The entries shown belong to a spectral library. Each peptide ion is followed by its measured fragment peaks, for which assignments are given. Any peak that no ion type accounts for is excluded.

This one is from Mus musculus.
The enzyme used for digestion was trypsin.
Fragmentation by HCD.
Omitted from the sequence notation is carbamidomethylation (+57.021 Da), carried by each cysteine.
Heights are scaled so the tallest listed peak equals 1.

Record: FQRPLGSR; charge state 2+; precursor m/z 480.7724
112.087 <0.144> [immonium R-NH3], 120.081 <1.000> [immonium F], 157.108 <0.076> [y1-H2O+], 158.093 <0.113> [y1-NH3+], 175.119 <0.398> [y1+],
245.124 <0.044> [y2-NH3+], 259.108 <0.093> [b2-NH3+], 265.158 <0.059> [y5++], 276.134 <0.242> [b2+], 302.146 <0.059> [y3-NH3+],
319.173 <0.073> [y3+], 334.695 <0.048> [y6-NH3++], 343.209 <0.068> [y6++], 398.724 <0.054> [y7-NH3++], 404.239 <0.059> [a3+],
407.238 <0.073> [y7++], 415.206 <0.059> [b3-NH3+], 432.234 <0.267> [b3+], 471.767 <0.211> [p-H2O++], 472.261 <0.221> [p-NH3++],
511.298 <0.044> [y5-H2O+], 512.283 <0.087> [y5-NH3+], 529.309 <0.903> [y5+], 614.379 <0.049> [a5+], 642.372 <0.073> [b5+],
668.384 <0.328> [y6-NH3+], 699.393 <0.073> [b6+], 758.429 <0.101> [a7+], 786.426 <0.107> [b7+], 796.442 <0.116> [y7-NH3+]
Match probability: 0.99

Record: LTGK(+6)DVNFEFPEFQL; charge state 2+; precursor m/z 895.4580
101.072 <0.135> [immonium Q], 102.056 <0.090> [immonium E], 120.081 <1.000> [immonium F], 132.102 <0.033> [y1+], 187.144 <0.055> [a2+],
197.129 <0.155> [b2-H2O+], 215.139 <0.141> [b2+], 242.150 <0.527> [y2-H2O+], 243.134 <0.425> [y2-NH3+], 260.161 <0.241> [y2+],
374.171 <0.474> [internal EFP], 390.203 <0.184> [y3-NH3+], 391.161 <0.078> [internal NFE], 407.229 <0.164> [y3+], 408.221 <0.036> [internal TGK(+6)D],
502.230 <0.371> [internal PEFQ], 615.316 <0.065> [y5-H2O+], 616.298 <0.071> [y5-NH3+], 620.373 <0.131> [b6+], 633.324 <0.519> [y5+],
734.414 <0.105> [b7+], 780.399 <0.105> [y6+], 881.482 <0.099> [b8+], 1010.527 <0.181> [b9+], 1157.591 <0.243> [b10+],
1383.689 <0.065> [b12+]
Match probability: 0.99

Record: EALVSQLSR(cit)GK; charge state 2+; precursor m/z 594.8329
101.071 <0.159> [immonium Q], 102.055 <0.109> [a1+], 129.102 <0.201> [y1-H2O+], 173.092 <0.400> [a2+], 183.076 <0.229> [b2-H2O+],
201.087 <1.000> [b2+], 204.134 <0.300> [y2+], 296.160 <0.279> [b3-H2O+], 314.170 <0.504> [b3+], 329.182 <0.127> [internal SQL],
431.226 <0.096> [y4-NH3+], 448.251 <0.263> [y4+], 561.336 <0.191> [y5+], 759.398 <0.344> [y7-NH3+], 776.425 <0.700> [y7+],
858.465 <0.144> [y8-NH3+], 875.493 <0.229> [y8+]
Match probability: 0.90